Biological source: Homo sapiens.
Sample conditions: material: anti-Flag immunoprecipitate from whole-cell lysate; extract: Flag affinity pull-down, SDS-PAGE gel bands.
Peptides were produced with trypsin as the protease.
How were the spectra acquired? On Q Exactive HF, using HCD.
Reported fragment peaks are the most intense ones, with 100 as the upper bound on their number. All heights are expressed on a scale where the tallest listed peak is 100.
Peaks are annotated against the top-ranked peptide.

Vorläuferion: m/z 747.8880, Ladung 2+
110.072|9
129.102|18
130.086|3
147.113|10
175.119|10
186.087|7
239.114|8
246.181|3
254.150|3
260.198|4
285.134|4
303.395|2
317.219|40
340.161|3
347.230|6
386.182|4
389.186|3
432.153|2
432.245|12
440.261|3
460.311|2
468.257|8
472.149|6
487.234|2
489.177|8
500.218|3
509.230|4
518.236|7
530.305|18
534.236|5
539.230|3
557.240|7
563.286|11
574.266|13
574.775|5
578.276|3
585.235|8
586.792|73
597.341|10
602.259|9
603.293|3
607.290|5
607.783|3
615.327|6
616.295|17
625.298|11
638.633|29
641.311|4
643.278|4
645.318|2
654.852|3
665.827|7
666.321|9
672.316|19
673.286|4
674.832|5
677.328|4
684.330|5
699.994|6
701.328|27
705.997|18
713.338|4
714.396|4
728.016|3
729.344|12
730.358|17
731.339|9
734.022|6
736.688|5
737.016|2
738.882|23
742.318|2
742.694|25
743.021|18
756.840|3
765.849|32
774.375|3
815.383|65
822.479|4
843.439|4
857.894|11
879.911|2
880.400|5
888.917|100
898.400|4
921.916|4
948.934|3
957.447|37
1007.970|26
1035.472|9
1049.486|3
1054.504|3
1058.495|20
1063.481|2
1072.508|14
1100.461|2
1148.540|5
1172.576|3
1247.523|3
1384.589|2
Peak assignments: 110.072 imm H; 129.102 y1-H2O; 130.086 y1-NH3; 147.113 y1; 246.181 y2; 347.230 y3; 460.311 y4; 509.230 b9-H2O²⁺; 518.236 b9²⁺; 574.775 b10²⁺; 597.341 y11²⁺; 616.295 b11-H2O²⁺; 625.298 b11²⁺; 654.852 y12²⁺; 665.827 b12-H2O²⁺; 666.321 b12-NH3²⁺; 673.286 b5; 674.832 b12²⁺; 738.882 precursor-H2O²⁺; 822.479 y8; 880.400 b8-H2O; 898.400 b8; 1035.472 b9; 1148.540 b10
Interpretation: E[Carbamidomethyl]DSQRPGAHLTVK [75%]; or ED[Carbamidomethyl]SQRPGAHLTVK [5%]; or [Carbamidomethyl]-EDSQRPGAHLTVK [5%]
Too few site-determining ions to place the modification firmly.
Neutral mass: 1493.761 Da